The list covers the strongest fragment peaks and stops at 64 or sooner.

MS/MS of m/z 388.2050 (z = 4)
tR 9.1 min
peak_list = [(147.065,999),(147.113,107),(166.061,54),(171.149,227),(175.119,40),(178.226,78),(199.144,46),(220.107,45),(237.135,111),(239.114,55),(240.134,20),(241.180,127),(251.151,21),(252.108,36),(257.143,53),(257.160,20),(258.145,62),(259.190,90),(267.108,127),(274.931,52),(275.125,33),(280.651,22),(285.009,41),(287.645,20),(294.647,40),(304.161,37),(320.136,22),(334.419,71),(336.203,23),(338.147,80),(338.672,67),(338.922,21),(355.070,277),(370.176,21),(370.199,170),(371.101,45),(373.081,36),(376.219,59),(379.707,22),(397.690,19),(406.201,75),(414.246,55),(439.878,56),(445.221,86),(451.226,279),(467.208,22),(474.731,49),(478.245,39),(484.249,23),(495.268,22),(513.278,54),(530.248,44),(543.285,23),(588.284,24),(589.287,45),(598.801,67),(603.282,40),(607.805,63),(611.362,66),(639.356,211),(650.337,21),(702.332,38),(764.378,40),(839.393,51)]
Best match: VVHEALHNHHTQK
Est. probability: 0.99
Formula: C67H104N24O19 | Calculated mass: 1548.7910 Da | Matched intensity: 28% | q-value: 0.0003 | Observed mass: 1548.791 Da | Termini: one end was not made by the enzyme
Marked peaks: 147.11 [y1], 171.15 [a2], 199.14 [b2], 257.14 [y4^2+], 257.16 [y2-H2O], 258.15 [y2-NH3], 320.14 [int. HEA-H2O], 336.20 [b3], 338.15 [int. HEA], 338.67 [y11^4+], 338.92 [y11^4+ isotope], 376.22 [y3], 451.23 [y7^2+], 484.25 [y12^3+], 495.27 [y4-H2O], 513.28 [y4], 543.29 [y9^2+], 598.80 [y10-H2O^2+], 607.81 [y10^2+], 650.34 [y5], 764.38 [y6]

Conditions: In terms of species, the sample is from Mus musculus. Experimental condition: strain: TSGFP trophoblast stem cell line; material: trophoblast stem cells; genotype: Tbl1x-3xFlag overexpression; treatment: PD0325901; dose: 3 µM; extract: anti-FLAG co-immunoprecipitation of nuclear extract, on-bead digest; method: Orbitrap Fusion Lumos. The sample was digested using trypsin. The peptide ions were fragmented by HCD.